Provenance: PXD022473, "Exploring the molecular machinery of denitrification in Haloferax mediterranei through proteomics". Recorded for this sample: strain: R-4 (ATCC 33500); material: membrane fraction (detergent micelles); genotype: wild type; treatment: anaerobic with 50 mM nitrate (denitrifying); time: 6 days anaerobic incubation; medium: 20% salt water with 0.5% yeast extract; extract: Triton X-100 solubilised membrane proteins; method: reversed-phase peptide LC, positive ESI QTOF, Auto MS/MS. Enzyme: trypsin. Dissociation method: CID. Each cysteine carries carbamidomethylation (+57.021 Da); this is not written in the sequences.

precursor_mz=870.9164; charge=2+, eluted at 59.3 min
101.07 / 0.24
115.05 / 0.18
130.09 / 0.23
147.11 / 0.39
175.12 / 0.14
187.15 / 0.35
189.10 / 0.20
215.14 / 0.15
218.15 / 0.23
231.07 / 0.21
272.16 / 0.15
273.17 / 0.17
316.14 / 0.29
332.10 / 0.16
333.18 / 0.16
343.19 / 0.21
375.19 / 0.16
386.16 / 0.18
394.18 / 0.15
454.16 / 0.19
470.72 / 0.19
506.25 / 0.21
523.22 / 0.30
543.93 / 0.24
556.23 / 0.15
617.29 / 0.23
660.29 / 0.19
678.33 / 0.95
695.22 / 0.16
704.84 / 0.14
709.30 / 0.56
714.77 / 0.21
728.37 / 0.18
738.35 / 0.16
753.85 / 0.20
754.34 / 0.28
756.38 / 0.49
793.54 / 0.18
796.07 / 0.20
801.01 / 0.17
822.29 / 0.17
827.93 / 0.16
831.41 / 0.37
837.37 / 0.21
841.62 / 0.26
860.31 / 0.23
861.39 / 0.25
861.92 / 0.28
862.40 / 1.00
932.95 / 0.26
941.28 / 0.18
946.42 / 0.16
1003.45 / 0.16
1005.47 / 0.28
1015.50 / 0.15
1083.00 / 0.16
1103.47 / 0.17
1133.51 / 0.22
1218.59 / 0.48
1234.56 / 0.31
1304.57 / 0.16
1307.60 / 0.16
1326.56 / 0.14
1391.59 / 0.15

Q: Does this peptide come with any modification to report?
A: No, none to report.

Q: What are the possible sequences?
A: NDGVHWQIIEDTDAK, probability 99%

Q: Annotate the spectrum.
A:
- 218.15: y2
- 333.18: y3
- 1218.59: y10
- 678.33: y11²⁺
- 756.38: y13²⁺
- 386.16: b4
- 523.22: b5
- 709.30: b6
- 837.37: b7
- 1307.60: b11
- 704.84: b12²⁺
- 130.09: y1-NH3
- 316.14: y3-NH3
- 660.29: y6-H2O
- 1015.50: y9-NH3
- 861.92: parent-H2O²⁺
- 862.40: parent-NH3²⁺
- 101.07: imm. Q

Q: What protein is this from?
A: ABC transporter substrate-binding protein (dppA, I3R0P6), residues 275 to 289.

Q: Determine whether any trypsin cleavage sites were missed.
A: Missed cleavages: none.

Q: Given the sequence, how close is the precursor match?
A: Since the calculated m/z is 870.9130, the error works out to +3.9 ppm.